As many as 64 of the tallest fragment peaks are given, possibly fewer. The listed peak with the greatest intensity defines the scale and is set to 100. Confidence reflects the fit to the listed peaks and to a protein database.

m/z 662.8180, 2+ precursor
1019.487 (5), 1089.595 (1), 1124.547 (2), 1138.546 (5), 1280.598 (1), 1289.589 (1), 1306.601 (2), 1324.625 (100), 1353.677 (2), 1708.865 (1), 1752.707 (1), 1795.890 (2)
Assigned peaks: 1124.55 = y8, 1019.49 = b8, 1324.63 = precursor
Call: AERDLYRDTW
Match probability: 0.60
Observed mass: 1323.621 Da

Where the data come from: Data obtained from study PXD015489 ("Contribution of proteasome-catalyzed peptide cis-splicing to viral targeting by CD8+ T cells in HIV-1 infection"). Sample source (organism): Homo sapiens. Experimental condition: strain: C8166; material: T cell line cells; treatment: HIV-1 IIIB infection; extract: HLA class I-bound peptides (W6/32 immunoprecipitation). Undigested sample; no protease applied. Analysis was carried out on Orbitrap Fusion Lumos.